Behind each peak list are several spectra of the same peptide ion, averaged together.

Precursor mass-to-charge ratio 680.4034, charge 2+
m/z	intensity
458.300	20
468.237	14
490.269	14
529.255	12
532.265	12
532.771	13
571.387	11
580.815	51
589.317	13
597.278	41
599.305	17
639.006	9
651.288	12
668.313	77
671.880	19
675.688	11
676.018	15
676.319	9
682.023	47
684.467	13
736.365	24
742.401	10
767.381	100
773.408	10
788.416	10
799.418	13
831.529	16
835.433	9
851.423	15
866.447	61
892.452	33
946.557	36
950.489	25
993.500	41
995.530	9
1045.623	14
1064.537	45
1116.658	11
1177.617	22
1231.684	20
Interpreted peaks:
458.300 y4
571.387 y5
684.467 y6
831.529 y7
946.557 y8
1045.623 y9
1116.658 y10
1231.684 y11
529.255 b5
676.319 b6
671.880 precursor-NH3++
Best match: KDAVDFLIGLLR (0.99)
PTMs: none
Elemental formula: C63H106N16O17
Monoisotopic mass: 1358.7922 Da
Bonds covered: 8 of 11
Order not shown by the fragments: G9-R12

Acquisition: Species of origin: Zea mays. Fragment ions were generated by CID.